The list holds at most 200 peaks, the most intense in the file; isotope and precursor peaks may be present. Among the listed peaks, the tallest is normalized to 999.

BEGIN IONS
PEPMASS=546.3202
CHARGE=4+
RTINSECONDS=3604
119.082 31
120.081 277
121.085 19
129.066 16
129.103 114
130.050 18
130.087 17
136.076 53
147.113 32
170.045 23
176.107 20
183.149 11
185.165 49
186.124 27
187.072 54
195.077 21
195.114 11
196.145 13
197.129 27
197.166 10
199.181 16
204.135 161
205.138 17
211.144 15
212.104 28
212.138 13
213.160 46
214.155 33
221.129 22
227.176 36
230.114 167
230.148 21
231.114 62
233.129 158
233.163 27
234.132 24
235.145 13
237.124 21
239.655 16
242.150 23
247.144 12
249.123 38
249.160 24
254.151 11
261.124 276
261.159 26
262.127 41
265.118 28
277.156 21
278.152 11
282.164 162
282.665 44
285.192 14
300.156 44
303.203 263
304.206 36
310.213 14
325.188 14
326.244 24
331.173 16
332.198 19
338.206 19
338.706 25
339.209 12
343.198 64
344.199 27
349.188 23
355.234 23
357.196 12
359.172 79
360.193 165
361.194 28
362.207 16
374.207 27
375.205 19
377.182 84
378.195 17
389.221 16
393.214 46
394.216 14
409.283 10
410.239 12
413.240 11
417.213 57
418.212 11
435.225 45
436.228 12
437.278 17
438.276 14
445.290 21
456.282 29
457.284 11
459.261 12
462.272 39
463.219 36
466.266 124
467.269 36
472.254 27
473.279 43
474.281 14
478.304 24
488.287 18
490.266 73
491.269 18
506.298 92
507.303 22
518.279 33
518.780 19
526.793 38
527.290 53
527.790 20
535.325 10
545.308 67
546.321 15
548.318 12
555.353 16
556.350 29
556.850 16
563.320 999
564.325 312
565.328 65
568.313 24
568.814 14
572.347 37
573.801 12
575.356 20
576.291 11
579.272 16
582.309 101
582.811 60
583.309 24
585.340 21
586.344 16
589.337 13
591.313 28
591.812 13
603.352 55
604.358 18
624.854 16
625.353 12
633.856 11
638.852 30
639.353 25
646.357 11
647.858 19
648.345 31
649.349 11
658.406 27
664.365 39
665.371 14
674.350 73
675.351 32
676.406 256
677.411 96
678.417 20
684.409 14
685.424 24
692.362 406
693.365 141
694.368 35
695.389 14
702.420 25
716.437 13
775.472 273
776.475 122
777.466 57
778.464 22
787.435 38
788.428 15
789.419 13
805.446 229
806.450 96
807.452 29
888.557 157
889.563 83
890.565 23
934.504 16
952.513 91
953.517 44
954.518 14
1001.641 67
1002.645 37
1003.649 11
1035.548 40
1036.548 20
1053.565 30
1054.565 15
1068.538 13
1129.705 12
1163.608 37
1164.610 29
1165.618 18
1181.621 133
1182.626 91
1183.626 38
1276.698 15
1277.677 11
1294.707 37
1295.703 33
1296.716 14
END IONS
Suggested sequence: KTYIGEIFTQILVLPYVGK [99%]
Calculated mass: 2181.2449 Da; Share of listed intensity explained: 87%; Bond coverage: 16 of 18; Source protein: Serpin B6 (SERPINB6, P35237); Residues: 208-226; Measured neutral mass: 2181.252 Da
Assigned peaks: 120.08 -> imm F, 121.09 -> imm F iso1, 129.10 -> y1-H2O, 130.09 -> y1-NH3, 136.08 -> imm Y, 147.11 -> y1, 183.15 -> LP-CO internal, 185.17 -> LV-CO internal, 186.12 -> y2-H2O, 187.07 -> GE internal, 199.18 -> IL-CO internal, 204.14 -> y2, 205.14 -> y2 iso1, 211.14 -> LP internal, 212.10 -> TQ-H2O internal, 212.14 -> b2-H2O, 213.16 -> LV internal, 214.16 -> QI-CO internal, 221.13 -> FT-CO internal, 227.18 -> IL internal, 230.11 -> TQ internal, 230.15 -> b2, 231.11 -> FT-H2O internal, 233.13 -> PY-CO internal, 233.16 -> IF-CO internal, 234.13 -> PY-CO internal iso1, 237.12 -> TY-CO internal, 242.15 -> QI internal, 249.12 -> FT internal, 249.16 -> YI-CO internal, 261.12 -> PY internal, 261.16 -> IF internal, 262.13 -> PY internal iso1, 265.12 -> TY internal, 277.16 -> YI internal, 282.16 -> b5(2+), 282.67 -> b5(2+) iso1, 285.19 -> y3-H2O, 300.16 -> IGE internal, 303.20 -> y3, 304.21 -> y3 iso1, 310.21 -> VLP internal, 325.19 -> TQI-H2O internal, 326.24 -> ILV internal, 338.71 -> y6(2+), 339.21 -> y6(2+) iso1, 343.20 -> TQI internal, 344.20 -> IFT-H2O internal, 355.23 -> QIL internal, 359.17 -> FTQ-H2O internal, 360.19 -> PYV internal, 361.19 -> PYV internal iso1, 362.21 -> IFT internal, 374.21 -> LPY internal, 375.21 -> b3-H2O, 377.18 -> FTQ internal, 393.21 -> b3, 394.22 -> b3 iso1, 413.24 -> IGEI internal, 417.21 -> PYVG internal, 418.21 -> PYVG internal iso1, 435.23 -> TYIG internal, 436.23 -> TYIG internal iso1, 456.28 -> TQIL internal, 457.28 -> TQIL internal iso1, 463.22 -> YIGE internal, 466.27 -> y4, 467.27 -> y4 iso1, 473.28 -> VLPY internal, 474.28 -> VLPY internal iso1, 478.30 -> a4, 488.29 -> b4-H2O, 490.27 -> IFTQ internal, 491.27 -> IFTQ internal iso1, 506.30 -> b4, 507.30 -> b4 iso1, 518.28 -> b9-H2O(2+), 518.78 -> b9-H2O(2+) iso1, 527.29 -> b9(2+), 527.79 -> b9(2+) iso1, 535.33 -> a5, 546.32 -> parent(4+), 563.32 -> b5, 564.33 -> b5 iso1, 565.33 -> b5 iso2, 582.31 -> b10-H2O(2+), 582.81 -> b10-H2O(2+) iso1, 583.31 -> b10-H2O(2+) iso2, 591.31 -> b10(2+), 591.81 -> b10(2+) iso1, 638.85 -> b11-H2O(2+), 639.35 -> b11-H2O(2+) iso1, 647.86 -> b11(2+), 664.37 -> a6, 665.37 -> a6 iso1, 674.35 -> b6-H2O, 675.35 -> b6-H2O iso1, 676.41 -> y6, 677.41 -> y6 iso1, 678.42 -> y6 iso2, 692.36 -> b6, 693.37 -> b6 iso1, 694.37 -> b6 iso2, 695.39 -> b12-H2O(2+), 775.47 -> y7, 776.48 -> y7 iso1, 787.44 -> b7-H2O, 805.45 -> b7, 806.45 -> b7 iso1, 807.45 -> b7 iso2, 888.56 -> y8, 889.56 -> y8 iso1, 890.57 -> y8 iso2, 934.50 -> b8-H2O, 952.51 -> b8, 953.52 -> b8 iso1, 954.52 -> b8 iso2, 1001.64 -> y9, 1002.65 -> y9 iso1, 1003.65 -> y9 iso2, 1035.55 -> b9-H2O, 1036.55 -> b9-H2O iso1, 1053.57 -> b9, 1054.57 -> b9 iso1, 1129.71 -> y10, 1163.61 -> b10-H2O, 1164.61 -> b10-H2O iso1, 1165.62 -> b10-H2O iso2, 1181.62 -> b10, 1182.63 -> b10 iso1, 1183.63 -> b10 iso2, 1276.70 -> b11-H2O, 1277.68 -> b11-NH3, 1294.71 -> b11, 1295.70 -> b11 iso1, 1296.72 -> b11 iso2

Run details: Sample origin: Homo sapiens. The digesting enzyme was trypsin. Frag. method: HCD.